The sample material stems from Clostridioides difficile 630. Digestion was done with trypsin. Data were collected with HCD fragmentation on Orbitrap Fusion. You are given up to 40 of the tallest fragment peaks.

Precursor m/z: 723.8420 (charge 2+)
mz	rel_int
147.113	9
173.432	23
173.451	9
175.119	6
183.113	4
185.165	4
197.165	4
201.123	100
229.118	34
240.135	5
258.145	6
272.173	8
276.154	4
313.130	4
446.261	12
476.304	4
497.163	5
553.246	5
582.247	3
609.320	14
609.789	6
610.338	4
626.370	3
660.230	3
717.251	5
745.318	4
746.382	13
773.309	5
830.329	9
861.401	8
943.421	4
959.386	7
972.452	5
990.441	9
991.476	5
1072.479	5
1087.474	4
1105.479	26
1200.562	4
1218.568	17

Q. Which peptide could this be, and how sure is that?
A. DILDEDHYGLEK, very strong, 99%

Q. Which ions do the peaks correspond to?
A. 147.113 = y1, 201.123 = a2, 229.118 = b2, 258.145 = y2-H2O, 276.154 = y2, 446.261 = y4, 497.163 = DEDH internal, 553.246 = y9^2+, 609.320 = y5, 609.789 = y10^2+, 746.382 = y6, 861.401 = y7, 972.452 = y8-H2O, 990.441 = y8, 1087.474 = y9-H2O, 1105.479 = y9, 1200.562 = y10-H2O, 1218.568 = y10

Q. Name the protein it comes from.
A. Lon protease (lon, Q180E4), residues 324 to 335.